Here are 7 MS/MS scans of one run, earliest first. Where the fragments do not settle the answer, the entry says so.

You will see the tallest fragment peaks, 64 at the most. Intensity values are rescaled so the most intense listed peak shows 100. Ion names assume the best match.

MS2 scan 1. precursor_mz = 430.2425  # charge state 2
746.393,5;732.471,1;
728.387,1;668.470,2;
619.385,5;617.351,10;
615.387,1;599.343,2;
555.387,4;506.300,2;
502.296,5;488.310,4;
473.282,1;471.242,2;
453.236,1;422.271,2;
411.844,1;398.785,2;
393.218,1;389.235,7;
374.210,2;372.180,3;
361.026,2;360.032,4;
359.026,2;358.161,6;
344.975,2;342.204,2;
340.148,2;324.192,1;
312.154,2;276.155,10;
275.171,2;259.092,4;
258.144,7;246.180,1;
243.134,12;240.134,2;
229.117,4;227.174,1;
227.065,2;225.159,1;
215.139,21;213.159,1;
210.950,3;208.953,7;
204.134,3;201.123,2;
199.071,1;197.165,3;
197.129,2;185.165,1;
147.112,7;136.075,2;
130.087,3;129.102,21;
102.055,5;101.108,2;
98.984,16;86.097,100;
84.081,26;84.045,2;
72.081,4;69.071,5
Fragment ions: {"y1 +K": 147.112, "y2 +E": 276.155, "y3 +I": 389.235, "y4 +V": 488.310, "y5 +E": 617.351, "y6 +E": 746.393, "b2 +IE": 243.134, "b3 +E": 372.180, "b4 +V": 471.242, "y1-H2O": 129.102, "y1-NH3": 130.087, "y2-H2O": 258.144, "y5-H2O": 599.343, "y6-H2O": 728.387, "b4-H2O": 453.236, "a2": 215.139, "int VI-CO": 185.165, "int EV-CO": 201.123, "int VI": 213.159, "int EV": 229.117, "int EE": 259.092, "int EVI-H2O": 324.192, "int EEV-H2O": 340.148, "int EVI": 342.204, "int EEV": 358.161, "Imm-V": 72.081, "Imm-E-H2O": 84.045, "Imm-K-NH3": 84.081, "Imm-L/I": 86.097, "Imm-K": 101.108, "Imm-E": 102.055}
Call: IEEVIEK
Posterior probability: 99%
Runners-up: none
Modified residues: none
Calculated monoisotopic mass: 858.4698 Da
Mass error: +0.7 ppm
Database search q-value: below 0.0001
From protein: ATP synthase subunit beta (atpD, A0ABM5M1Y4)
Observed mass: 858.470 Da

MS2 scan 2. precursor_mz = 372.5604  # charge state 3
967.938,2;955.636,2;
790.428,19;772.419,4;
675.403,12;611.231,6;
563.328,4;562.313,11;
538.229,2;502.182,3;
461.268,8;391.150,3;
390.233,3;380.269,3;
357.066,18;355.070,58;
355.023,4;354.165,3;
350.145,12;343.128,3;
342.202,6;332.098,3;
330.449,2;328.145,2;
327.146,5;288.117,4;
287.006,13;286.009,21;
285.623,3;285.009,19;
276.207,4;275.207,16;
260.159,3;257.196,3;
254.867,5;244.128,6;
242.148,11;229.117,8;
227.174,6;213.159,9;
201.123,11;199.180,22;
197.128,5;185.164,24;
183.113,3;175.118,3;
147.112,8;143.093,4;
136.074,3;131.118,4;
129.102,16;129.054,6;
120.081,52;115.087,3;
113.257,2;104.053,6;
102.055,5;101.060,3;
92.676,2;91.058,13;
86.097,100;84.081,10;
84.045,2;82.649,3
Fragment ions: {"y1 +K": 147.112, "y2 +K": 275.207, "y3 +D": 390.233, "y4 +A": 461.268, "y5 +T": 562.313, "y6 +L": 675.403, "y7 +D": 790.428, "b2 +VL": 213.159, "y1-H2O": 129.102, "y2-H2O": 257.196, "y7-H2O": 772.419, "a2": 185.164, "int TAD": 288.117, "int LID": 342.202, "Imm-K-NH3": 84.081, "Imm-L/I": 86.097}
Call: VLIDLTADKK
Posterior probability: 99%
Runners-up: none
Modified residues: none
Calculated monoisotopic mass: 1114.6598 Da
Mass error: -0.4 ppm
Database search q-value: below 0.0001
From protein: Cell division protein FtsX (BATR1942_15515, A0ABN3ZID1)
Observed mass: 1114.659 Da

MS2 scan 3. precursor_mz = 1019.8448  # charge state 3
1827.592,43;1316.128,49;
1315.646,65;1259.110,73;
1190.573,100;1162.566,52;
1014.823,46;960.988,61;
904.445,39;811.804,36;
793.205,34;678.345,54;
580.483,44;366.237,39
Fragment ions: {"y16++": 904.445, "y17++ +I": 960.988, "y22++": 1190.573, "y23++ +H": 1259.110, "y24++ +I": 1315.646, "b7": 678.345}
Call: AGAEVIHGSLSDIHTSGHGGQEEQKLMLR
Posterior probability: 60%
Runners-up: none
Observed mass: 3056.513 Da

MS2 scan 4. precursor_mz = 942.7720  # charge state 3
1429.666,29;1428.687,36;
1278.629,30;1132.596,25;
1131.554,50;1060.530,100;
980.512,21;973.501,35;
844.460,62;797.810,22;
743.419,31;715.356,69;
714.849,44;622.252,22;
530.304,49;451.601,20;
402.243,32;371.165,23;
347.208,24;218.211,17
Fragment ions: {"y3 +QVR": 402.243, "y4 +Q": 530.304, "y6 +NV": 743.419, "y7 +T": 844.460, "y8 +E": 973.501, "y9 +S": 1060.530, "y10 +A": 1131.554, "y11 +F": 1278.629, "b3 +QNQ": 371.165}
Call: QNQQSASGQGQFGTEFASETNVQQVR
Posterior probability: 90%
Runners-up: none
Modified residues: none
Calculated monoisotopic mass: 2825.2965 Da
Mass error: -0.8 ppm
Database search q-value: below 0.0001
From protein: Small, acid-soluble spore protein gamma-type (BATR1942_01900, A0ABN3Z8U3)
Observed mass: 2825.294 Da

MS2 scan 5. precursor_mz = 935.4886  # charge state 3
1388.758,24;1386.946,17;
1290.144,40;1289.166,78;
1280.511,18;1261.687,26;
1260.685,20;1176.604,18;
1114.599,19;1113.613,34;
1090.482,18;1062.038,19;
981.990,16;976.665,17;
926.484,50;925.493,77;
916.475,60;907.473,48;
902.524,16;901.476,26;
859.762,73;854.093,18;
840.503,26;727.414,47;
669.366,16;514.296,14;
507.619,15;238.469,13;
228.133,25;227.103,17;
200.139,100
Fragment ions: {"y5": 514.296, "y7 +GR": 727.414, "y8 +I": 840.503, "y10 +C(+57.02)L": 1113.613, "y11 +F": 1260.685, "y12 +Q": 1388.758, "y22++": 1289.166, "b2 +NI": 228.133, "a2": 200.139, "y11 isotope": 1261.687}
Call: NIPETKYNEEVVQFC(+57.02)LIGRPNVGK
Posterior probability: 90%
Runners-up: none
Modified residues: carbamidomethylation on C15
Calculated monoisotopic mass: 2803.4327 Da
Mass error: +4.0 ppm
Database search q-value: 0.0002
From protein: GTPase Der (engA, A0ABN3ZB85)
Observed mass: 2803.444 Da

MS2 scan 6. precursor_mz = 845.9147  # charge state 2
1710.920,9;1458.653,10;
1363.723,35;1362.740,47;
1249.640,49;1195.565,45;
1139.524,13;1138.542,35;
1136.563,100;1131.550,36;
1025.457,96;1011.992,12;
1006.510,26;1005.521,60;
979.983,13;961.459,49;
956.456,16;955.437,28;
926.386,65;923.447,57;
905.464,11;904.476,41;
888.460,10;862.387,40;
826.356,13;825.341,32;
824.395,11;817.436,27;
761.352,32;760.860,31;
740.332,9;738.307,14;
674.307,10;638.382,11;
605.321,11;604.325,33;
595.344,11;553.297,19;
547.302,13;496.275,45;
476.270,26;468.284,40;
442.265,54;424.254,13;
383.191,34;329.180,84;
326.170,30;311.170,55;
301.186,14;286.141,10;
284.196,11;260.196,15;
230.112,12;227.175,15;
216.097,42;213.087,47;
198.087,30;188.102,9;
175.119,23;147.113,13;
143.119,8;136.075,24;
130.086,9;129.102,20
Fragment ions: {"y1 +R": 175.119, "y6": 738.307, "y7 +S": 825.341, "y8 +T": 926.386, "y9 +V": 1025.457, "y10 +I": 1138.542, "y11 +G": 1195.565, "y14++ +PDL": 760.860, "b4": 383.191, "b5 +L": 496.275, "b6 +G": 553.297, "y6-CH4SO": 674.307, "y8-CH4SO": 862.387, "y9-CH4SO": 961.459, "a2": 143.119, "a5": 468.284, "int LGI": 284.196, "int DLG": 286.141, "int LPD": 326.170, "int PDLGIV": 595.344}
Call: GLPDLGIVTSSEM(+15.99)AER
Posterior probability: 90%
Runners-up: none
Modified residues: oxidation on M13
Calculated monoisotopic mass: 1689.8244 Da
Mass error: -5.6 ppm
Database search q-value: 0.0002
From protein: Methylisocitrate lyase (BATR1942_10365, A0ABM5LYM6)
Observed mass: 1689.815 Da

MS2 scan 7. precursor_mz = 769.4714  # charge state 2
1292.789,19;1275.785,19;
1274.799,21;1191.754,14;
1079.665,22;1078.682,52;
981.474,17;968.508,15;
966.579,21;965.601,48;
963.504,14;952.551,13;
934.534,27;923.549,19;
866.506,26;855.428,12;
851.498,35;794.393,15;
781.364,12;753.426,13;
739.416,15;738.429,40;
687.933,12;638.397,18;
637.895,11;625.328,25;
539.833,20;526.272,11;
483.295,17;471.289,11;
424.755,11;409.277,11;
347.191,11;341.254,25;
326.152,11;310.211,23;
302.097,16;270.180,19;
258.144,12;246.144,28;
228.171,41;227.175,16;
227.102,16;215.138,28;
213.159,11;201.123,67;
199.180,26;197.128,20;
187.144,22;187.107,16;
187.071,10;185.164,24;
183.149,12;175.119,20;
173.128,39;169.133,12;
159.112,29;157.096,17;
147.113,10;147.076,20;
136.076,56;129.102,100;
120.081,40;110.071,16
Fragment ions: {"y2 +GA": 147.076, "y3 +V": 246.144, "y4 +T": 347.191, "b2 +VK": 228.171, "b3 +L": 341.254, "b7": 753.426, "b8 +I": 866.506, "b9 +V": 965.601, "b9++": 483.295, "b10 +L": 1078.682, "b10++": 539.833, "b11 +I": 1191.754, "b12 +T": 1292.789, "b8-H2O++": 424.755, "b12-H2O": 1274.799, "b12-NH3": 1275.785, "b12-H2O++": 637.895, "b12-NH3++": 638.397, "b13-NH3++": 687.933, "int TVG": 258.144, "int PPM": 326.152}
Call: VKLPPMSIVLITVGA
Posterior probability: 99%
Runners-up: none
Modified residues: none
Calculated monoisotopic mass: 1536.9313 Da
Mass error: -2.0 ppm
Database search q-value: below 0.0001
From protein: non-reducing end alpha-L-arabinofuranosidase (BATR1942_12015, A0ABM5LZJ5)
Observed mass: 1536.928 Da

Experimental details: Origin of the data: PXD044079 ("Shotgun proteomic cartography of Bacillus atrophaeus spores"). The sample material stems from Bacillus atrophaeus ATCC 9372. Conditions of this sample: strain: ATCC 9372; material: spores; extract: SDS-PAGE single band, trypsin digest. The proteins had been digested by trypsin. Acquired on Q Exactive HF.